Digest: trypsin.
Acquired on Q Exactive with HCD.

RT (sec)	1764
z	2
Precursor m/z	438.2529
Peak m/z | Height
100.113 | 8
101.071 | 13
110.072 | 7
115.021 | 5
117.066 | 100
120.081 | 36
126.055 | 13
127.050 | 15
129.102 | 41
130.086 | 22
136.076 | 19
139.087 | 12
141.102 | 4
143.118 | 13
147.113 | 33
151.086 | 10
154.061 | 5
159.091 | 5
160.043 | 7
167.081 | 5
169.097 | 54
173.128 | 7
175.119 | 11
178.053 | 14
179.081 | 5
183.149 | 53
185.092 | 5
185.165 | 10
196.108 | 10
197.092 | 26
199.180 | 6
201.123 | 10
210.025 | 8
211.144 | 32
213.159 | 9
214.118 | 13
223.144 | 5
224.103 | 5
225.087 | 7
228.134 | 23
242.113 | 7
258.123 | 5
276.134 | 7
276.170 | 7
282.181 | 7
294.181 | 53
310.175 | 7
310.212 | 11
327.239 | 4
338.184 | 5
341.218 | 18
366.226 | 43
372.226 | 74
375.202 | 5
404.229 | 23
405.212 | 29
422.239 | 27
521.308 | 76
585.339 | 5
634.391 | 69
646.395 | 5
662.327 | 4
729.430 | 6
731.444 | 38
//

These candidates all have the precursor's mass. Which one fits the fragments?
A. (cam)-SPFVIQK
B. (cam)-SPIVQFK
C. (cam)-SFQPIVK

(B)
In terms of matched b and y ions, the counts are 5 for A, 8 for B and 3 for C.

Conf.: good
What each peak is: 101.071 [imm(Q)], 117.066 [a1], 120.081 [imm(F)], 129.102 [y1-H2O], 130.086 [y1-NH3], 147.113 [y1], 183.149 [int. PI-CO], 185.165 [int. IV-CO], 211.144 [int. PI], 213.159 [int. IV], 214.118 [a2], 224.103 [b2-H2O], 228.134 [int. VQ], 242.113 [b2], 276.134 [int. QF], 276.170 [y2-H2O], 294.181 [y2], 310.212 [int. PIV], 341.218 [int. IVQ], 366.226 [y6^2], 375.202 [int. VQF], 404.229 [y3-H2O], 405.212 [y3-NH3], 422.239 [y3], 521.308 [y4], 585.339 [int. PIVQF], 634.391 [y5], 731.444 [y6]